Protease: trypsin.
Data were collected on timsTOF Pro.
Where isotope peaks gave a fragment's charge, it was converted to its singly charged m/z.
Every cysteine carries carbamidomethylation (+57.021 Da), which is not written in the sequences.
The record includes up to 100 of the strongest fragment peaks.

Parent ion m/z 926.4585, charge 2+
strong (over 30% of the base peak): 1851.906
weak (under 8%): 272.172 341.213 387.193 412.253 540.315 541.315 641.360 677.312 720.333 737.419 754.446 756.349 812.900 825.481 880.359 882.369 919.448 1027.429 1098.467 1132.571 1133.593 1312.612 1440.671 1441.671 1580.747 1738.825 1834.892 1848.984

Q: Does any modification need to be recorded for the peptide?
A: Yes, list hydroxyisobutyrylation on K6.

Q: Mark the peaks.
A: 272.172 y2 +PR; 387.193 y3 +D; 720.333 y6 +GFE; 880.359 y7 +C; 1027.429 y8 +F; 1098.467 y9 +A; 1312.612 y10 +K[hydroxyisobutyryl]; 1440.671 y11 +Q; 756.349 y12^2+ +A; 812.900 y13^2+ +L; 1738.825 y14 +N; 341.213 b3 +INL; 412.253 b4 +A; 540.315 b5 +Q; 754.446 b6 +K[hydroxyisobutyryl]; 825.481 b7 +A; 1132.571 b9 +FC; 1580.747 b13; 737.419 b6-17; 1851.906 parent

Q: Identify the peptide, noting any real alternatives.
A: INLAQK[hydroxyisobutyryl]AFCGFEDPR [0.90]

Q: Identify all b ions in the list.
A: b3, b4, b5, b6, b7, b9 and b13.

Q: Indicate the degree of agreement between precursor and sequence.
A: The m/z calculates to 926.4565, so the error is +2.1 ppm.

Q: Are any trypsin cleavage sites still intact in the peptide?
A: The peptide contains none.